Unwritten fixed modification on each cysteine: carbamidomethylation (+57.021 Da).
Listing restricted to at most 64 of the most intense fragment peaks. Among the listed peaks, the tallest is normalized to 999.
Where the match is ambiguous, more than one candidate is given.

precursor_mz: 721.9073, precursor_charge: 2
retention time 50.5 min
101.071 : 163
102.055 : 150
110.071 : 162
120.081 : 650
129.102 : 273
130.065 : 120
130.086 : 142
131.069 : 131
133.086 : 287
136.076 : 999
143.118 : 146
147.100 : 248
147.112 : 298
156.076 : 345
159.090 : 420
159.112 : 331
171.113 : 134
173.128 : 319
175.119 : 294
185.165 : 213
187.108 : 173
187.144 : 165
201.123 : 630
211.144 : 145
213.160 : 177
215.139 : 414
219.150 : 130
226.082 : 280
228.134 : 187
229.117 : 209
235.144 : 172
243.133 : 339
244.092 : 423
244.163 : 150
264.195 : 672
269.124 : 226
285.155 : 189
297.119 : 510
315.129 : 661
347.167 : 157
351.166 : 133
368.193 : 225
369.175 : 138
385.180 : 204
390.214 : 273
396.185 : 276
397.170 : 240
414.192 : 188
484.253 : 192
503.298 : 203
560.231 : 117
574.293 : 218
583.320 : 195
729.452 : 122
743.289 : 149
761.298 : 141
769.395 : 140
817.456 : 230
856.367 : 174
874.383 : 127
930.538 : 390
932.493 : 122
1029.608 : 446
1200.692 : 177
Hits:
#1 ENAVVINSIIGWK (near certain, 99%)
Modified residues: none
Explained intensity: 34%
Cleavages seen: 8 of 12
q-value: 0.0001
Residues the ladder does not order: E1-N2, N7-I9, G11-W12
Annotation:
a1	102.055
y1-18	129.102
y1-17	130.086
y1	147.112
imm(W)	159.090
b2-18	226.082
b2	244.092
internal NAV	285.155
b3-18	297.119
b3	315.129
y3	390.214
b4-18	396.185
b4-17	397.170
b4	414.192
y4	503.298
y7	817.456
y8	930.538
y9	1029.608

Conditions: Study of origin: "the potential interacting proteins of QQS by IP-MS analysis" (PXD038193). The sample analysed here came from Arabidopsis thaliana. Anthers at flower stages 12-15 were collected; proteins were immunoprecipitated via the FLAG or GFP tag and analysed by LC-MS/MS on an LTQ instrument. Sample conditions: material: anthers; time: flower stage 12-15; genotype: QQS overexpression (35S:QQS-GFP); extract: anti-GFP immunoprecipitation. Protease for the digest: trypsin. Run on LTQ, fragmented with HCD.